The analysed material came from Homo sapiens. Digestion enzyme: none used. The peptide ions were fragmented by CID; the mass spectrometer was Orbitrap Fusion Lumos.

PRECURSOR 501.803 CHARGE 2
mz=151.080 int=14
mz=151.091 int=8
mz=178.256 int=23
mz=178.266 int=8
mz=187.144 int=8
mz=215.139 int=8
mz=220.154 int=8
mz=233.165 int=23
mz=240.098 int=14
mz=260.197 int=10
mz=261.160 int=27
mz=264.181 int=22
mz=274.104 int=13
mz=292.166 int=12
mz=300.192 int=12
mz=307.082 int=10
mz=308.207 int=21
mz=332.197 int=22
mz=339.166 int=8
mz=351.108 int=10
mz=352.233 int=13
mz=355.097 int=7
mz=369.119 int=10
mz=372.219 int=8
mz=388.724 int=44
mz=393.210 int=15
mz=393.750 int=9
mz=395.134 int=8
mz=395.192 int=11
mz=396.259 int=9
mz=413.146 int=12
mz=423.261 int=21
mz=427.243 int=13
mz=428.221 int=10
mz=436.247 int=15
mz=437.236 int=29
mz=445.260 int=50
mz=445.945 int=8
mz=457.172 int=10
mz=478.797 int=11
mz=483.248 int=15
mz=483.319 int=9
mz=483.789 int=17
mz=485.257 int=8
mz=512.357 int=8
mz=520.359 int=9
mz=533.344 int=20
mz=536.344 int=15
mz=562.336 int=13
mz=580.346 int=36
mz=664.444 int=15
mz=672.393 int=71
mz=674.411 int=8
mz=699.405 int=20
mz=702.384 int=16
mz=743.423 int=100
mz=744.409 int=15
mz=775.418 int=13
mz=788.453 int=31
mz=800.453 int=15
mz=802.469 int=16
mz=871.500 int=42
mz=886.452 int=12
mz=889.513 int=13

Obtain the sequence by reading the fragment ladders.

With m/z 501.803 and charge 2+, the precursor has a neutral mass of 1001.591 Da.

Beginning at water plus a proton (19.018), read the y ions from the C-terminus:
y2 260.197: +241.179 = a gap that could be K + L/I
y3 423.261: +163.064 = Y
y4 536.344: +113.083 = L/I
y5 664.444: +128.100 = K
Last y ion to whole peptide (MH+): 338.15 = residues left unassigned

Starting from a proton (1.007), the b series reads from the N-terminus:
b 240.098: +239.091 = residues left unassigned
b 339.166: +99.068 = V
b 580.346: +241.180 = a gap that could be K + L/I
b 871.500: +291.154 = a gap that could be K + Y
Remainder from the last b ion to MH+ minus water: 113.09 = L/I

Joining the ladders at b 871.500 and y 260.197: 128.09 = K

Combined: {239.091}VKLYKL. These steps give only the mass of each gap. Leu and Ile weigh the same, so both are written L.

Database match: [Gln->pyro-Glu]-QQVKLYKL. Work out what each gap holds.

239.091: [Gln->pyro-Glu]-QQ, 239.091 by calculation
Its calculated mass is 1001.591 Da, and the precursor gives 1001.591.

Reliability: confident
What each peak is: 260.197 y2; 423.261 y3; 536.344 y4; 664.444 y5; 240.098 b2; 339.166 b3; 580.346 b5; 871.500 b7; 562.336 b5-H2O; 533.344 int KLYK